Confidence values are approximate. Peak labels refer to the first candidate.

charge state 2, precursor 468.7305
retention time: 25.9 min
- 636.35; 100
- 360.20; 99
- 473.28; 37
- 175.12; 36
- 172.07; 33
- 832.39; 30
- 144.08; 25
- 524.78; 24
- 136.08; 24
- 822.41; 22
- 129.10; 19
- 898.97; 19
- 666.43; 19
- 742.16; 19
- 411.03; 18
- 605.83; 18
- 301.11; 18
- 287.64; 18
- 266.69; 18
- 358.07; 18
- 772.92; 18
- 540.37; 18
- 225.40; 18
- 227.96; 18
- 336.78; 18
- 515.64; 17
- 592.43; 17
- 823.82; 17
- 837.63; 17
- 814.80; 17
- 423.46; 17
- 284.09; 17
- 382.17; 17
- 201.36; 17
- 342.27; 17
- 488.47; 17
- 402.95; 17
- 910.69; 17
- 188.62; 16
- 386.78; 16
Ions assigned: 175.12 -> y1, 360.20 -> y3, 473.28 -> y4, 636.35 -> y5, 822.41 -> y7, 172.07 -> b2, 301.11 -> b3, 284.09 -> b3-NH3, 144.08 -> a2, 136.08 -> Imm-Y
Match: NGEYIGQR
P(correct): 99%
Modifications: none; Monoisotopic mass: 935.4461 Da; Error: +0.4 ppm; Bond coverage: 6 of 7; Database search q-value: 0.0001; Taxon: Chlamydomonas reinhardtii; Precursor neutral mass: 935.446 Da

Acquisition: In terms of species, the sample is from Chlamydomonas reinhardtii. Sample details: material: soluble secretome of mating gametes; extract: SDS-PAGE gel slice, tryptic digest. Digestion protease: trypsin. The spectra were recorded on Orbitrap Fusion.